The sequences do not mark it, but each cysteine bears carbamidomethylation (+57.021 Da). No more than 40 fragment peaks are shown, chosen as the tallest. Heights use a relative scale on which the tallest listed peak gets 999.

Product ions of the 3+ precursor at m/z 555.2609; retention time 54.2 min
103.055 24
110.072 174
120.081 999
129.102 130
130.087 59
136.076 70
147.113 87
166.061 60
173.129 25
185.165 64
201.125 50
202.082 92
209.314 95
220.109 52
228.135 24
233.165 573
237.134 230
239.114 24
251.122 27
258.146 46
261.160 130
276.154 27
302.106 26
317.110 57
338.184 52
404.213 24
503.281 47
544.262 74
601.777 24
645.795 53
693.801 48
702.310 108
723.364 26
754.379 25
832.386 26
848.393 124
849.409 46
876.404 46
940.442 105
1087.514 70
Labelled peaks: y1 +K = 147.113, y2 +E = 276.154, y3 +Q = 404.213, y4 +V = 503.281, y6 +NH = 754.379, y8 +GE = 940.442, y9 +F = 1087.514, y9^2 = 544.262, y10^2 +D = 601.777, y12^2 +NS = 702.310, b2 +FL = 261.160, y1-18 = 129.102, y1-17 = 130.087, y2-18 = 258.146, y12-17^2 = 693.801, a2 = 233.165, precursor^2 = 832.386, NS internal = 202.082, LN internal = 228.135, HV internal = 237.134, NSD internal = 317.110, imm H = 110.072, imm F = 120.081
Possible identities:
#1 FLNSDFGENHVQEK - 0.99
Mods: none | Calculated mass: 1662.7638 Da | Mass error: -1.8 ppm | Bonds covered: 9 of 13

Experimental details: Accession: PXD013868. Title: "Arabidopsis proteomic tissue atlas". Material from Arabidopsis thaliana was analysed. Conditions of this sample: strain: Columbia-0; genotype: wild type. Protease used: trypsin. Mass spectrometer Q Exactive HF, fragmentation HCD.